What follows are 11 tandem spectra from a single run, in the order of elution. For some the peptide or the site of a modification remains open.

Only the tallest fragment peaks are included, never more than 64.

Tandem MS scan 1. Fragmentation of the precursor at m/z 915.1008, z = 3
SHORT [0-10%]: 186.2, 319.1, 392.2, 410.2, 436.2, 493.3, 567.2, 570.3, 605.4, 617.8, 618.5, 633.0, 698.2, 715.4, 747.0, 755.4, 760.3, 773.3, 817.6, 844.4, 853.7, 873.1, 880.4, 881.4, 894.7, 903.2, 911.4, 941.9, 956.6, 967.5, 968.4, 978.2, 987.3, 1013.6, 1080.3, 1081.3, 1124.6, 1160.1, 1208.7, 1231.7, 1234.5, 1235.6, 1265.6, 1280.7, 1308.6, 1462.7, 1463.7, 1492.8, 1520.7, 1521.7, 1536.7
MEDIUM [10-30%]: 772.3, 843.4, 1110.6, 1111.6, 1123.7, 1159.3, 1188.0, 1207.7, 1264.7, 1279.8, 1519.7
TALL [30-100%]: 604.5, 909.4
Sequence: no peptide assigned

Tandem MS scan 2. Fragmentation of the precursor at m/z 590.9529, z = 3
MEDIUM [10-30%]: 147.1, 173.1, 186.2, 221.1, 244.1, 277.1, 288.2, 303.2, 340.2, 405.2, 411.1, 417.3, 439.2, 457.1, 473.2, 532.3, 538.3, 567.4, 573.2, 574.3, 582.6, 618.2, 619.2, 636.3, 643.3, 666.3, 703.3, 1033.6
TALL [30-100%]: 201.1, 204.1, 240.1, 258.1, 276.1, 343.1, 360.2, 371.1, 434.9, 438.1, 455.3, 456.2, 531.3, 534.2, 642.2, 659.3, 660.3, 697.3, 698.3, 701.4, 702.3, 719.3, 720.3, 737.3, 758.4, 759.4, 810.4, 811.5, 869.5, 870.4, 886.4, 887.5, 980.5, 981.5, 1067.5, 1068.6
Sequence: QDAGTYTFQVQNNVGK picked at isotope +1
ID confidence: 0.95
Also possible: none
Fragment assignments: 147.1 = y1, 186.2 = y2-H2O, 204.1 = y2, 244.1 = b2, 303.2 = y3, 417.3 = y4, 473.2 = b5, 531.3 = y5, 532.3 = y5 isotope, 618.2 = b6-H2O, 619.2 = b6-NH3, 636.3 = b6, 659.3 = y6, 660.3 = y6 isotope, 737.3 = b7, 758.4 = y7, 759.4 = y7 isotope, 886.4 = y8, 887.5 = y8 isotope, 1033.6 = y9

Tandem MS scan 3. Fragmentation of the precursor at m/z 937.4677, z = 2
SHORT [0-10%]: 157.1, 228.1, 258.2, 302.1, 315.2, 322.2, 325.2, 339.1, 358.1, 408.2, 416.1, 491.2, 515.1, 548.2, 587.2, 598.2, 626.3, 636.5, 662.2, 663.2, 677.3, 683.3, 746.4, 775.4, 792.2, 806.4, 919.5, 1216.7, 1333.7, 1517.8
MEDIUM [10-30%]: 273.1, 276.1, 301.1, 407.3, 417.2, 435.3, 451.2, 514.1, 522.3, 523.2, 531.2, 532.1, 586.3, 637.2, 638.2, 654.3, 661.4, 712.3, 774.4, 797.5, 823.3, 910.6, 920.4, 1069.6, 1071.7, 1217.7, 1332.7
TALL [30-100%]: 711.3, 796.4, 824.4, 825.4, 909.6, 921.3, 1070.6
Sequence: no reliable match

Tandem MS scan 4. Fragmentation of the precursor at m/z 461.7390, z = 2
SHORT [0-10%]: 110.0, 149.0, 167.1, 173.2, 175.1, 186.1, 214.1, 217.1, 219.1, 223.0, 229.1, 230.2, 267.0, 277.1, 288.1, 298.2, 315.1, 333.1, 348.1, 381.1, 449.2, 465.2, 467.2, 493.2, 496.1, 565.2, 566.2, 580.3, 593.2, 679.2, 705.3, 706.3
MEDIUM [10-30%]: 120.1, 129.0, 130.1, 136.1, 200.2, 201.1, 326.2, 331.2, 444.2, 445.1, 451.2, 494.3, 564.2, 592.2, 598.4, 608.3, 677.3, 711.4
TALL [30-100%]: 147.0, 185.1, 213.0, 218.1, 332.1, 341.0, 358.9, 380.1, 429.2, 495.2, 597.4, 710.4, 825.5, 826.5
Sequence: PDLCYLAK
ID confidence: 0.90
Also possible: none
Fragment assignments: 129.0 = y1-H2O, 136.1 = imm. Y, 147.0 = y1, 185.1 = a2, 200.2 = y2-H2O, 201.1 = y2-NH3, 213.0 = b2, 218.1 = y2, 298.2 = a3, 326.2 = b3, 331.2 = y3, 429.2 = b4, 494.3 = y4, 564.2 = a5, 580.3 = y5-NH3, 592.2 = b5, 593.2 = b5 isotope, 597.4 = y5, 598.4 = y5 isotope, 677.3 = a6, 705.3 = b6, 710.4 = y6, 711.4 = y6 isotope, 825.5 = y7, 826.5 = y7 isotope

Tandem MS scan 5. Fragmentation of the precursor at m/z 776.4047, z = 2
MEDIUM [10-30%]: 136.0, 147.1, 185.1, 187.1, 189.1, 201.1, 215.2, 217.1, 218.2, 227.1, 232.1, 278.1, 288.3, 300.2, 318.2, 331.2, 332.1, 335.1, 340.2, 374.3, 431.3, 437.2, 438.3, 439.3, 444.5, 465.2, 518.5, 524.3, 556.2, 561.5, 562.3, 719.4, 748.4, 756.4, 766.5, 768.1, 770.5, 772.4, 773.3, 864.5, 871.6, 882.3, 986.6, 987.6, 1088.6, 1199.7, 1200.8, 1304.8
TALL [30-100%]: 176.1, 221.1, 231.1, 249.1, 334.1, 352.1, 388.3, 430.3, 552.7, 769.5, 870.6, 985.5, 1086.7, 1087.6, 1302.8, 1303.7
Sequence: FTCITDTPEIVLAK picked at isotope +1
ID confidence: 0.90
Also possible: none
Fragment assignments: 147.1 = y1, 201.1 = y2-NH3, 218.2 = y2, 221.1 = a2, 231.1 = b2-H2O, 249.1 = b2, 331.2 = y3, 334.1 = b3-H2O, 352.1 = b3, 430.3 = y4, 431.3 = y4 isotope, 437.2 = a4, 465.2 = b4, 769.5 = y7, 770.5 = y7 isotope, 870.6 = y8, 985.5 = y9, 986.6 = y9 isotope, 1086.7 = y10, 1199.7 = y11, 1302.8 = y12

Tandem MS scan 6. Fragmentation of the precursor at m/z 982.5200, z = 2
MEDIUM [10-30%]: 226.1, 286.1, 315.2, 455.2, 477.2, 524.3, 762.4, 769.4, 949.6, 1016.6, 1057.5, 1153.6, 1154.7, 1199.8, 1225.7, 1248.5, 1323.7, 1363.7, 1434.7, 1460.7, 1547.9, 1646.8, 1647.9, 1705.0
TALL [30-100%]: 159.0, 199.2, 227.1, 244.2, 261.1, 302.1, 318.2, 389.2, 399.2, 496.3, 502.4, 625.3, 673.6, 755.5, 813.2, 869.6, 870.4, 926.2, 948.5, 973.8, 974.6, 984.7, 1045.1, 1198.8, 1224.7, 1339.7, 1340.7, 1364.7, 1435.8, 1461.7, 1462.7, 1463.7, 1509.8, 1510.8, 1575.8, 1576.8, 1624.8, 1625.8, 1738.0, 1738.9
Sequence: IILDGLDADNTVTVIAGNK plus a sodium ion in place of a proton (+21.982 Da), site not determined
ID confidence: 0.90
Also possible: none
Fragment assignments: 199.2 = a2, 227.1 = b2, 261.1 = y2, 318.2 = y3, 389.2 = y4, 455.2 = b4, 502.4 = y5, 625.3 = b6, 755.5 = y15^2, 813.2 = y16^2, 869.6 = y17^2, 926.2 = y18^2, 948.5 = b9, 949.6 = b9 isotope, 973.8 = prec-H2O^2, 1016.6 = y10, 1153.6 = y11, 1154.7 = y11 isotope, 1224.7 = y12, 1225.7 = y12 isotope, 1339.7 = y13, 1340.7 = y13 isotope, 1363.7 = b13, 1434.7 = y14-H2O or a14, 1462.7 = b14, 1463.7 = b14 isotope, 1509.8 = y15, 1510.8 = y15 isotope, 1547.9 = a15, 1575.8 = b15, 1576.8 = b15 isotope, 1624.8 = y16, 1625.8 = y16 isotope, 1646.8 = b16, 1647.9 = b16 isotope, 1738.0 = y17, 1738.9 = y17 isotope

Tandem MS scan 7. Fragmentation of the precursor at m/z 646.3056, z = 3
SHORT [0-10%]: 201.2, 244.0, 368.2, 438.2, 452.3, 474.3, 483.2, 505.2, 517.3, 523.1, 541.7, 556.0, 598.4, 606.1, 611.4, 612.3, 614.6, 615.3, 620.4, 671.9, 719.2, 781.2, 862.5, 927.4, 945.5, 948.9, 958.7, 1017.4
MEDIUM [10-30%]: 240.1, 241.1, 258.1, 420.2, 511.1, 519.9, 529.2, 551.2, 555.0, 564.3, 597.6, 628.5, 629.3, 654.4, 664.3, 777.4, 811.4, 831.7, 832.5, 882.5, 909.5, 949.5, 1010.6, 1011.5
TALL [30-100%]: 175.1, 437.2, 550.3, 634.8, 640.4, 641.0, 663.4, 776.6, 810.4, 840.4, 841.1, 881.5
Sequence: no confident match

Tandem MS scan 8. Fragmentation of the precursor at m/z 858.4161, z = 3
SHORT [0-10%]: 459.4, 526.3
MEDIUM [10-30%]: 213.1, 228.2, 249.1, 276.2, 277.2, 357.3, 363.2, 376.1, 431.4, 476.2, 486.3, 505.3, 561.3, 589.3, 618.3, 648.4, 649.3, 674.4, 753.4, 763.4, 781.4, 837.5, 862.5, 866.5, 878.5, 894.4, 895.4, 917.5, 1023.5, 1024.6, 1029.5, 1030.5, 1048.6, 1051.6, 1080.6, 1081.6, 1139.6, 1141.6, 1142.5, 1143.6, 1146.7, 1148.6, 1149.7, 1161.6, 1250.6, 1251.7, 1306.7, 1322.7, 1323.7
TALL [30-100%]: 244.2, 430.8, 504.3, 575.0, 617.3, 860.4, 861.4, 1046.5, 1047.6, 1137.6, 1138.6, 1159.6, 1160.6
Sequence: FQGLDLN[+0.9840]EELYLGGYPDYGAIPK
ID confidence: 0.55
Also possible: FQGLDLNEELYLGGYPDYGAIPK picked at isotope +1 (0.20); something else (0.25)
Fragment assignments (first sequence): 244.2 = y2, 276.2 = b2, 357.3 = y3, 430.8 = y8^2, 561.3 = b5, 648.4 = y6, 649.3 = y6 isotope, 674.4 = b6, 763.4 = y7, 860.4 = y8, 861.4 = y8 isotope, 1023.5 = y9, 1024.6 = y9 isotope, 1029.5 = b9-H2O, 1080.6 = y10, 1081.6 = y10 isotope, 1137.6 = y11, 1138.6 = y11 isotope, 1142.5 = b10-H2O, 1143.6 = b10-H2O isotope, 1250.6 = y12, 1251.7 = y12 isotope

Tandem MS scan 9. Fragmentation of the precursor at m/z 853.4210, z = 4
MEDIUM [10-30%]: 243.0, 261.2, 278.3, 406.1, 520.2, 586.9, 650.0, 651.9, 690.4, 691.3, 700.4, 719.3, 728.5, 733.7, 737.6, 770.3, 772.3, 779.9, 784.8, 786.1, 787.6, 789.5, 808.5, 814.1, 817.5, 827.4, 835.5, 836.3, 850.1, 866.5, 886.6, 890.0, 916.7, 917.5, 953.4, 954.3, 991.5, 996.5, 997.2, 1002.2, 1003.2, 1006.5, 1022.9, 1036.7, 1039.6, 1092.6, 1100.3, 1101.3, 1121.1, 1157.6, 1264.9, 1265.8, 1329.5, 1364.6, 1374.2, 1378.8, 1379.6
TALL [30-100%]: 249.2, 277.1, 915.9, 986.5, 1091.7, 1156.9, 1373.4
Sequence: YLEFISECIIQVLQSKHPGDFGADAQGAMNK picked at isotope +1
ID confidence: 0.40
Also possible: YLEFISECIIQVLQSKHPGDFGADAQ[+0.9840]GAMNK (0.20); something else (0.40)
Fragment assignments (first sequence): 249.2 = a2, 261.2 = y2, 277.1 = b2, 406.1 = b3, 520.2 = y5, 719.3 = y7, 886.6 = y25^3, 953.4 = y27^3, 986.5 = y19^2, 1100.3 = y21^2, 1156.9 = y22^2, 1264.9 = y24^2, 1329.5 = y25^2, 1378.8 = y14, 1379.6 = y14 isotope

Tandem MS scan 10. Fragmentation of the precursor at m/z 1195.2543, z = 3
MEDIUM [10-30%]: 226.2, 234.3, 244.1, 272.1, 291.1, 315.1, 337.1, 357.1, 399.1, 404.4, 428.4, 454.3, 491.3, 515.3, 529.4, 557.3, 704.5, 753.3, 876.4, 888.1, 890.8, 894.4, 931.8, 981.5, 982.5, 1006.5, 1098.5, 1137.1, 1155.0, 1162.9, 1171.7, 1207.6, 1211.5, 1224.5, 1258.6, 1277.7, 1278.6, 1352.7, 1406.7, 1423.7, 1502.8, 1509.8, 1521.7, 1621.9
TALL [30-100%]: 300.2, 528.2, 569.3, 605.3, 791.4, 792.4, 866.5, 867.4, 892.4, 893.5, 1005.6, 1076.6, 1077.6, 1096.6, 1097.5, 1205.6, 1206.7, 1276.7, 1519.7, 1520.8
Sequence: WLVEPQIDDPNSNLEEAINEAEAITSVNSLGSK picked at isotope +1
ID confidence: 0.80
Also possible: something else (0.20)
Fragment assignments: 272.1 = a2, 291.1 = y3, 300.2 = b2, 399.1 = b3, 404.4 = y4, 491.3 = y5, 528.2 = b4, 529.4 = b4 isotope, 605.3 = y6, 704.5 = y7, 753.3 = b6, 791.4 = y8, 792.4 = y8 isotope, 866.5 = b7, 892.4 = y9, 893.5 = y9 isotope, 981.5 = b8 or y19^2, 1005.6 = y10, 1006.5 = y10 isotope, 1076.6 = y11, 1096.6 = b9, 1097.5 = b9 isotope, 1205.6 = y12, 1206.7 = y12 isotope, 1258.6 = y13-H2O, 1276.7 = y13, 1277.7 = y13 isotope, 1406.7 = y27-H2O^2, 1502.8 = y15-NH3, 1519.7 = y15, 1520.8 = y15 isotope, 1621.9 = b14

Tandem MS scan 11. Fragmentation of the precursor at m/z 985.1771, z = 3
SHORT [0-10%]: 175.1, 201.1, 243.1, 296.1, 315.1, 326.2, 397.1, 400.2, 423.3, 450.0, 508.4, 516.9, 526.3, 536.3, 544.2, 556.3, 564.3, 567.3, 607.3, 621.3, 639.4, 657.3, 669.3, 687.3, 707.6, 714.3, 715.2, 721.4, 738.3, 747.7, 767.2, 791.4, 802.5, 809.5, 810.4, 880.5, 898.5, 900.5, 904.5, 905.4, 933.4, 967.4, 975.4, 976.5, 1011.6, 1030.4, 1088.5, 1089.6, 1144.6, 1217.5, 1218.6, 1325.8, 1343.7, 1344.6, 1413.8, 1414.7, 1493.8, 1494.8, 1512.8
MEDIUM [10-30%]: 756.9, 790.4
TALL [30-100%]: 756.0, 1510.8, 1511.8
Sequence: EAIETIVAAMSNLVPPVELANPENQFR picked at isotope +1
ID confidence: 0.90
Also possible: none
Fragment assignments: 175.1 = y1, 201.1 = b2, 296.1 = b3-H2O, 526.3 = b5-H2O, 544.2 = b5, 564.3 = y4, 639.4 = b6-H2O, 657.3 = b6, 756.0 = y13^2, 790.4 = y6, 791.4 = y6 isotope, 809.5 = b8-H2O, 880.5 = b9-H2O, 898.5 = b9, 904.5 = y7, 905.4 = y7 isotope, 975.4 = y8, 976.5 = y8 isotope, 1011.6 = b10-H2O, 1088.5 = y9, 1089.6 = y9 isotope, 1217.5 = y10, 1218.6 = y10 isotope, 1343.7 = b13, 1344.6 = b13 isotope, 1413.8 = y12, 1414.7 = y12 isotope, 1493.8 = y13-NH3, 1494.8 = y13-NH3 isotope, 1510.8 = y13, 1511.8 = y13 isotope

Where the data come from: Derived from Homo sapiens. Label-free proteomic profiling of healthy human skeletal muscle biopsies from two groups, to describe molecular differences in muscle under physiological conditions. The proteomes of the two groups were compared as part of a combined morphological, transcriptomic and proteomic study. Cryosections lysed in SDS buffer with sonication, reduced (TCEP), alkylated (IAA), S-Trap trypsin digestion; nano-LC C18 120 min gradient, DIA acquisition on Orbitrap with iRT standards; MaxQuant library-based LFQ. Conditions of this sample: material: skeletal muscle biopsy; clinical group: healthy (no neuromuscular disorder); extract: whole tissue protein lysate, tryptic digest. The peptides result from digestion with trypsin. Fragmentation: HCD; instrument: Orbitrap Fusion Lumos. The fragment scans are low resolution (about ±0.5 m/z).